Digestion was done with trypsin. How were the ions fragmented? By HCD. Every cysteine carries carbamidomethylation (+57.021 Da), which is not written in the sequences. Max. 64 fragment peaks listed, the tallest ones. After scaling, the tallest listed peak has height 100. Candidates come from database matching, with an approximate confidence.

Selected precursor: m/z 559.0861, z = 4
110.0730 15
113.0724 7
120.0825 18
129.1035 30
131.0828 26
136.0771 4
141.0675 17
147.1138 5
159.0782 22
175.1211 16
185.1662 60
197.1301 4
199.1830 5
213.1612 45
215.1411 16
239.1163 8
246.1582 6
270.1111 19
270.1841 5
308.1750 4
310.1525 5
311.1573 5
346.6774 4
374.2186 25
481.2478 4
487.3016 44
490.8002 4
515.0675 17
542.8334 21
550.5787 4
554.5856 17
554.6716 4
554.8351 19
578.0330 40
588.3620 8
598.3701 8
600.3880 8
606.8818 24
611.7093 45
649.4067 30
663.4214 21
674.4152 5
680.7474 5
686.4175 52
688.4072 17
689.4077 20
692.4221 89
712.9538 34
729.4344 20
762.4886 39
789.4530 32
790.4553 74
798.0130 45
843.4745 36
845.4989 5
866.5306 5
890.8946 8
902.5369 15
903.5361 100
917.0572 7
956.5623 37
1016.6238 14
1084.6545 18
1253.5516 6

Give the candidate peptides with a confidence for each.
1. GTEITHAVVIKKLNEILQAR, very strong

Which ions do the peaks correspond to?
immonium H = 110.0730, a2+ = 131.0828, b2-H2O+ = 141.0675, b2+ = 159.0782, y1+ = 175.1211, VI-CO internal = 185.1662, IT-H2O internal = 197.1301, VI internal = 213.1612, IT internal = 215.1411, TH internal = 239.1163, y2+ = 246.1582, b3-H2O+ = 270.1111, AVV internal = 270.1841, HAV internal = 308.1750, THA internal = 310.1525, b6-H2O++ = 311.1573, b7-H2O++ = 346.6774, y3+ = 374.2186, EITH internal = 481.2478, y4+ = 487.3016, y9++ = 542.8334, parent-H2O++++ = 554.5856, parent-NH3++++ = 554.8351, y15+++ = 578.0330, y10-NH3++ = 598.3701, y5+ = 600.3880, y10++ = 606.8818, y16+++ = 611.7093, y17+++ = 649.4067, y11++ = 663.4214, y18+++ = 692.4221, y12++ = 712.9538, y6+ = 729.4344, y13++ = 762.4886, y14++ = 798.0130, y7+ = 843.4745, y15++ = 866.5306, y16++ = 917.0572, y8+ = 956.5623, y9+ = 1084.6545